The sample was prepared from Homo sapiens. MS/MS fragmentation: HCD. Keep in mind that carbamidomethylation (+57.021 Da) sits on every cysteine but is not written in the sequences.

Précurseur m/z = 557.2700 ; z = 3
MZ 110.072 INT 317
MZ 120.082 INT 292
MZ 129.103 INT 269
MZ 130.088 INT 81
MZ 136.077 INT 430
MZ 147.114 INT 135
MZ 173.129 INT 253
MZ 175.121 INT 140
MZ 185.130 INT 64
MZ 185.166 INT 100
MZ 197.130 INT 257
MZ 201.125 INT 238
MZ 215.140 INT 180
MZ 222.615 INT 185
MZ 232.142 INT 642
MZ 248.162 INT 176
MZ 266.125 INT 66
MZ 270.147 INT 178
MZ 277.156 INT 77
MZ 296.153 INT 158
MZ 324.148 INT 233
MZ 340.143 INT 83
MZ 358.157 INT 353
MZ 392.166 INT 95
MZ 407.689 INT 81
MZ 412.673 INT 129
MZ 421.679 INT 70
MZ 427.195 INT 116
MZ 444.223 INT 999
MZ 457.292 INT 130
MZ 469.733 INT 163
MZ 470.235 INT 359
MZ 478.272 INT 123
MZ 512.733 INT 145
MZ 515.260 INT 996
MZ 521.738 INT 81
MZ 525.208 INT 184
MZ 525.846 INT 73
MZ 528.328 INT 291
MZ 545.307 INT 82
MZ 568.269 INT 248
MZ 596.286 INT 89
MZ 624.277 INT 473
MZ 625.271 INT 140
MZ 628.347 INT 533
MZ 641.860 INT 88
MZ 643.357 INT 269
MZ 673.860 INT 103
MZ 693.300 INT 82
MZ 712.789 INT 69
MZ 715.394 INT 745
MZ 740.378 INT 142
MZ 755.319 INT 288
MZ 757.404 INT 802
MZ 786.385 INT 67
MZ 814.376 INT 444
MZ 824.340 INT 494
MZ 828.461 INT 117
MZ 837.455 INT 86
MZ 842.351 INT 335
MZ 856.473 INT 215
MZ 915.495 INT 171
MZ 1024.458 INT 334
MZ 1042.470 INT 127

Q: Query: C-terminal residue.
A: R = arginine.

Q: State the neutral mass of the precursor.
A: First m/z − 1.00728, then × 3: 1668.788 Da.

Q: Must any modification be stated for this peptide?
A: The answer is no.

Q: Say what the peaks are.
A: 444.223 (y4); 515.260 (y5); 232.142 (y2); 628.347 (y6); 824.340 (b9-H2O); 624.277 (b7); 842.351 (b9); 1024.458 (b11-H2O); 110.072 (immonium H); 755.319 (b8); 173.129 (internal-SL-CO); 201.125 (internal-SL); 222.615 (y4^2); 525.208 (b6); 915.495 (y9); 512.733 (b11-H2O^2); 175.121 (y1); 412.673 (b9-H2O^2); 1042.470 (b11); 828.461 (y8); 427.195 (y4-NH3); 392.166 (b5-H2O); 596.286 (a7); 521.738 (b11^2); 421.679 (b9^2); 266.125 (b3); 185.130 (internal-LA)

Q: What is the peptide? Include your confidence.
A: AGHSGDVMSLSLAPDGR [probable]